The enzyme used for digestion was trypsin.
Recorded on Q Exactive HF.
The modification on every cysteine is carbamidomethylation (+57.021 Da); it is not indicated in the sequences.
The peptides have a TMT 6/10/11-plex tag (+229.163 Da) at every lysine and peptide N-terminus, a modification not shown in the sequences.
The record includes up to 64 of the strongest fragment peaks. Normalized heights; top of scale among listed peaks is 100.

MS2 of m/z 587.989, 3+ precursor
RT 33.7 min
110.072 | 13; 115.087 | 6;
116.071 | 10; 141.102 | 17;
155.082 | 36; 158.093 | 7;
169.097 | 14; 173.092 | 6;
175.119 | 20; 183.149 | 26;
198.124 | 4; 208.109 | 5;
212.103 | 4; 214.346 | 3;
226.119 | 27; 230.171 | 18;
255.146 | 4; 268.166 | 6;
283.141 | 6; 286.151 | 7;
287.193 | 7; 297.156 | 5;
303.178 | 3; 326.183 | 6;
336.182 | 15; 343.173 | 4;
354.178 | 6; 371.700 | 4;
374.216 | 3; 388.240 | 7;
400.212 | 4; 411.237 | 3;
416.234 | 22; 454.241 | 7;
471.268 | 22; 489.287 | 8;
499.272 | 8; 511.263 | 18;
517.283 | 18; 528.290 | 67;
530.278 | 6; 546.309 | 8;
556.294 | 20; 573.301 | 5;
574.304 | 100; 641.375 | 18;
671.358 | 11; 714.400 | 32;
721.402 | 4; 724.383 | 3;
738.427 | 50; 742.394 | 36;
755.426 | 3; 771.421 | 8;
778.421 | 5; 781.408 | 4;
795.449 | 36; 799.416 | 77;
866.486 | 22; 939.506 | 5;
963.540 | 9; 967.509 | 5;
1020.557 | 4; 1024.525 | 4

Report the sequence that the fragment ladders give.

Since the precursor at m/z 587.989 has charge 3+, its neutral mass is 1760.945 Da.

y series, C-terminal residue first, counted from water plus a proton (19.018):
y1 175.119: +156.101 = R
y? 303.178: +128.059 = tentatively Q, or A + G, order unknown
y? 374.216: +71.038 = A
y? 471.268: +97.052 = P
y? 528.290: +57.022 = G
y? 641.375: +113.085 = L/I
y? 738.427: +97.052 = P
y? 795.449: +57.022 = G
y? 866.486: +71.037 = A
y? 963.540: +97.054 = P
y? 1020.557: +57.017 = G
Final y -> MH+: 741.40 = unidentified residues

In the b series, reading runs from the N-terminus and begins at a proton (1.007):
b1 287.193: +286.186 = G with the terminal +229.16
b2 416.234: +129.041 = E
b3 517.283: +101.049 = T
b4 574.304: +57.021 = G
b5 671.358: +97.054 = P
b6 742.394: +71.036 = A
b7 799.416: +57.022 = G
b9 967.509: +168.093 = tentatively A + P, order unknown
b10 1024.525: +57.016 = G

Reading, N- to C-terminus: GETGPAGPAGPLGPA{128.059}R (unresolved stretches are given as masses). Each L may be isoleucine.

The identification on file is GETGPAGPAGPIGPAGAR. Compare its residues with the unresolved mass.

128.059: GA, 128.059 by calculation
Peptide mass: 1760.937 Da (calculated).

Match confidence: near certain, 99%
Explained peaks: 574.304 [b(4)+], 799.416 [b(7)+], 528.290 [y(6)+], 738.427 [y(8)+], 155.082 [int. GP], 742.394 [b(6)+], 795.449 [y(9)+], 714.400 [a(6)+], 226.119 [int. GPA], 416.234 [b(2)+], 866.486 [y(10)+], 471.268 [y(5)+], 175.119 [y(1)+], 556.294 [b(4)-H2O+], 511.263 [y(6)-NH3+], 230.171 [cleaved tag], 641.375 [y(7)+], 517.283 [b(3)+], 141.102 [int. PA-CO], 169.097 [int. PA], 671.358 [b(5)+], 963.540 [y(11)+], 771.421 [a(7)+], 546.309 [a(4)+], 489.287 [a(3)+], 499.272 [b(3)-H2O+], 454.241 [y(5)-NH3+], 388.240 [a(2)+], 287.193 [b(1)+], 158.093 [y(1)-NH3+], 286.151 [y(3)-NH3+], 283.141 [int. GPAG], 268.166 [int. GPI], 939.506 [a(9)+], 967.509 [b(9)+], 778.421 [y(9)-NH3+], 297.156 [int. AGPA], 721.402 [y(8)-NH3+], 1020.557 [y(12)+], 781.408 [b(7)-H2O+], 1024.525 [b(10)+], 303.178 [y(3)+], 724.383 [b(6)-H2O+], 374.216 [y(4)+]